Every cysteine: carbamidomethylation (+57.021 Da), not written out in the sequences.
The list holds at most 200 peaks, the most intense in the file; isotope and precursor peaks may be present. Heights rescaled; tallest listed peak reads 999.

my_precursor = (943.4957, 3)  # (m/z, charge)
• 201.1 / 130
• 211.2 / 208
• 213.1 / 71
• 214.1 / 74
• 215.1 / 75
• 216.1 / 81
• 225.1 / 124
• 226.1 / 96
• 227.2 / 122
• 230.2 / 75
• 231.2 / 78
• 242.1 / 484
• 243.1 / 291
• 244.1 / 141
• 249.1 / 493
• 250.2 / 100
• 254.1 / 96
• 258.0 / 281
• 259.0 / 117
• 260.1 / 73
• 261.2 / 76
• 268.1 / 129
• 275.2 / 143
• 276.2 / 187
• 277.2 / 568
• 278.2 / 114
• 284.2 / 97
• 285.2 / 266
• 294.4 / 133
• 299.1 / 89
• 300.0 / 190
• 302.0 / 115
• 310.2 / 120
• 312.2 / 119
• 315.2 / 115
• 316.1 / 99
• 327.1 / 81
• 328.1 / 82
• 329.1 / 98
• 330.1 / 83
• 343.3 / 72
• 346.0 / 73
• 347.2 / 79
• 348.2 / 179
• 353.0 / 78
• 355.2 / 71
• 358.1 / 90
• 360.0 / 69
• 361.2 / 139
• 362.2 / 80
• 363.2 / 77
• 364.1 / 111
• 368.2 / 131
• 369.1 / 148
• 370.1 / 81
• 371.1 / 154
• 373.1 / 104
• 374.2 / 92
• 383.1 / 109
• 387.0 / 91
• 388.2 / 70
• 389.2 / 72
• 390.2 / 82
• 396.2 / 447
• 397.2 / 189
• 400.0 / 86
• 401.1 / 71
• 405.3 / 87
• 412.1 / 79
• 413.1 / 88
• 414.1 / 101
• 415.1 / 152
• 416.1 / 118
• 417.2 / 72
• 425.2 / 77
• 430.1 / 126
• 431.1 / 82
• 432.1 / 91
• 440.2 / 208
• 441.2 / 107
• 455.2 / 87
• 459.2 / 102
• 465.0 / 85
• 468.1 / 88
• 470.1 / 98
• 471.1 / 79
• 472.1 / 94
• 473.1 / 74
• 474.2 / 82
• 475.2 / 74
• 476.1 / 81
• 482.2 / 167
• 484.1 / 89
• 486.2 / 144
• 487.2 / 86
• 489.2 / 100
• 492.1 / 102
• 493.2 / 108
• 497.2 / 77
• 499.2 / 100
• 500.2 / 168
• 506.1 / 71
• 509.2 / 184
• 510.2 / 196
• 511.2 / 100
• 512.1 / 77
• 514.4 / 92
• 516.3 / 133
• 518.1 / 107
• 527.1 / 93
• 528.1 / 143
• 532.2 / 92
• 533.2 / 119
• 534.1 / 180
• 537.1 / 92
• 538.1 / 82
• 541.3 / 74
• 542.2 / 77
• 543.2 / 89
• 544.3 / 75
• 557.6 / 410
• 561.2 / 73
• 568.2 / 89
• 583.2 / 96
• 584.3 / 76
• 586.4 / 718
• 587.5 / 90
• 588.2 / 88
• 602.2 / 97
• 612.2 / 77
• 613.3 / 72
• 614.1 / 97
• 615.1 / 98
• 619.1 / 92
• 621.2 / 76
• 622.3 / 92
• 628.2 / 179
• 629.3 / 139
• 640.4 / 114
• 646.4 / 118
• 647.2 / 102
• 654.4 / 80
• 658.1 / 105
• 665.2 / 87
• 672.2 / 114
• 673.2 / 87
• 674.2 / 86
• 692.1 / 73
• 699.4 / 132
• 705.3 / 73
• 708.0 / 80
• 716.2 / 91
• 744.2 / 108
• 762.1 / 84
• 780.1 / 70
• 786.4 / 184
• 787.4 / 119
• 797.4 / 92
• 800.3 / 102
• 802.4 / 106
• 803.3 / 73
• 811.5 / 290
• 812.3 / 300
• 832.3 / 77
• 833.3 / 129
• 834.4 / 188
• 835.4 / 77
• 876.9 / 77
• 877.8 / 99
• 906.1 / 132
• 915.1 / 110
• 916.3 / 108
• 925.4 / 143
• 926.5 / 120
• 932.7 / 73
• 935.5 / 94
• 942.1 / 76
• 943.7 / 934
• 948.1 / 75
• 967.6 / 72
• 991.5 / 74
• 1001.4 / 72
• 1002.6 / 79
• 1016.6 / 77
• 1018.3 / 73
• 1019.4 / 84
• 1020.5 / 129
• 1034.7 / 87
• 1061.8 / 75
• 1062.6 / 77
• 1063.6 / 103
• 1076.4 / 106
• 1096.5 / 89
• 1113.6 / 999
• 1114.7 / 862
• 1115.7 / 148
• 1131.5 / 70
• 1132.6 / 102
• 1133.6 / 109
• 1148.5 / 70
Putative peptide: FQAGELDWAGMPLGQLPTESLPTLKK selected as M+1 [low, 45%]; or FQ[Deamidated]AGELDWAGMPLGQLPTESLPTLKK [very low, 35%]; or other [very low, 20%]
The extra dalton could be deamidation or an isotope peak.
Observed mass: 2827.465 Da (M+1 peak)
Matched peaks (best match): y2 = 275.2, y4 = 489.2, y5 = 586.4, y6 = 699.4, y7 = 786.4, y9 = 1016.6, y10 = 1113.6, y10 2+ = 557.6, y15 2+ = 811.5, b2 = 276.2, b3 = 347.2, b5 = 533.2, b6 = 646.4, b9-NH3 = 1001.4, y5 13C = 587.5, y7 13C = 787.4, y10 13C = 1114.7

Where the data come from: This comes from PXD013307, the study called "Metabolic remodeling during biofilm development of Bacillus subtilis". Species: Bacillus subtilis subsp. subtilis NCIB 3610 = ATCC 6051 = DSM 10. Experimental condition: strain: NCIB 3610; material: pellicle biofilm cells; time: 28 h. The proteins were cleaved with trypsin. The peptide ions were fragmented by HCD. Low-resolution MS/MS; allow 0.5 m/z on fragment masses.